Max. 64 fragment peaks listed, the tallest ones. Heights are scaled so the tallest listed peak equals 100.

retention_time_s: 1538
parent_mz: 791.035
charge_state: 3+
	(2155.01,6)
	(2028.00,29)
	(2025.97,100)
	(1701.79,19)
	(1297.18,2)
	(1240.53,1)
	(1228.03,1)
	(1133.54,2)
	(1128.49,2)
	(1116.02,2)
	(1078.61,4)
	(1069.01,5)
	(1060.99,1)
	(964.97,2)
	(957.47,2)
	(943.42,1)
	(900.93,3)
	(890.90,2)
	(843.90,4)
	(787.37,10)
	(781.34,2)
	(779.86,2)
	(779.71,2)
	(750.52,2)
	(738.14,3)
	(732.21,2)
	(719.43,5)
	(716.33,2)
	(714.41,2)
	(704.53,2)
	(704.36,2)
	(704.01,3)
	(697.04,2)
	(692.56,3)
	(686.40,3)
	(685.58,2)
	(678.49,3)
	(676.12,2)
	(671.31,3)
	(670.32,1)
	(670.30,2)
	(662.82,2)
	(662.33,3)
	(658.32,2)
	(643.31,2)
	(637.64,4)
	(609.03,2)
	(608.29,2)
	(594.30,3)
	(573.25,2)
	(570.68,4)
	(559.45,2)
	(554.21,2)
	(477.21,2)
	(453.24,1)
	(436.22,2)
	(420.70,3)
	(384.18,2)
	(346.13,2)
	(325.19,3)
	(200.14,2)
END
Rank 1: SEEPQVQGNSEPEKQEEEAVK, 90%
Modifications: none; Chemical formula: C97H155N27O42; Calculated monoisotopic mass: 2370.0823 Da; Share of listed intensity explained: 53%; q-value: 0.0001; Order taken from the database: S1-E2, G8-S10, E11-Q15, E16-K21
Labelled peaks:
ion	m/z
b3	346.13
b5-NH3	554.21
y11++	658.32
b6	670.30
y6	704.36
b7-NH3	781.34
y14++	787.37
y16++	900.93
y17++	964.97
y19-H2O++	1069.01
y20-H2O++	1133.54
y15	1701.79
y18	2025.97
y19	2155.01

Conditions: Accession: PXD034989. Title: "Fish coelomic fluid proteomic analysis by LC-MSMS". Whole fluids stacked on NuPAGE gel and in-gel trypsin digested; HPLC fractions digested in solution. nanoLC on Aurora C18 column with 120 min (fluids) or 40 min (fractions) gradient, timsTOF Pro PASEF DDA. Proteins were cut into peptides with trypsin. Data acquired on timsTOF Pro.